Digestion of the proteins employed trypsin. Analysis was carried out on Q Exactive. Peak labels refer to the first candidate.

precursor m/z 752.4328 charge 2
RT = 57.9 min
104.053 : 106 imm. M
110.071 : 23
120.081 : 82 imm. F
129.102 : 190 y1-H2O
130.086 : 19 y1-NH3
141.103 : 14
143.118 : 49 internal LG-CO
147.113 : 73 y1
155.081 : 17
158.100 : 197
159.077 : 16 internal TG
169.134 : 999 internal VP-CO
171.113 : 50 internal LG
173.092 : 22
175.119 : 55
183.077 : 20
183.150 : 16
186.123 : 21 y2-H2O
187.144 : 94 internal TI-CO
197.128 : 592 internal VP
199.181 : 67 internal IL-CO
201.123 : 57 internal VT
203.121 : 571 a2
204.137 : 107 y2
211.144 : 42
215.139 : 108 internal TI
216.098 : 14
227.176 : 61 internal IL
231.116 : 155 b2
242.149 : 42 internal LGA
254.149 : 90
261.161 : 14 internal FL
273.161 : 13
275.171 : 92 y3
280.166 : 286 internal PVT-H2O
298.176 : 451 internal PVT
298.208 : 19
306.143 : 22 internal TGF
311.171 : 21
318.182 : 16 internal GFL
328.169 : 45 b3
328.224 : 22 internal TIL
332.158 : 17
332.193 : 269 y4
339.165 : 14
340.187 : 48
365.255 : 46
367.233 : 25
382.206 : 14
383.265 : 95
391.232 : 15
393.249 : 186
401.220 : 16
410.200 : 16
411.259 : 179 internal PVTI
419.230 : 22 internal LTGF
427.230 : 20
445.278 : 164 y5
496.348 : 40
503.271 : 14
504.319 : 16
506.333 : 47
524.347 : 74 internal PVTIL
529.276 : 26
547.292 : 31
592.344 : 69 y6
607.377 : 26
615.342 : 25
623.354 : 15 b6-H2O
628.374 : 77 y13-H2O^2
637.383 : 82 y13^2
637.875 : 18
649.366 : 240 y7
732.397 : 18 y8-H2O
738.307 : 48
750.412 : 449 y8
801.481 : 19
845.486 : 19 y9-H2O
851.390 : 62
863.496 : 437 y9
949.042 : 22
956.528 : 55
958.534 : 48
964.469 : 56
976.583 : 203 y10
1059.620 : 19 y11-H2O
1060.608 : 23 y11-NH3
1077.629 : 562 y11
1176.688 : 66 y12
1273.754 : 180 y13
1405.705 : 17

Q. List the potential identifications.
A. MVPVTILTGFLGAGK (prob. 99%)

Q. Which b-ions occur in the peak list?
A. b2 and b3.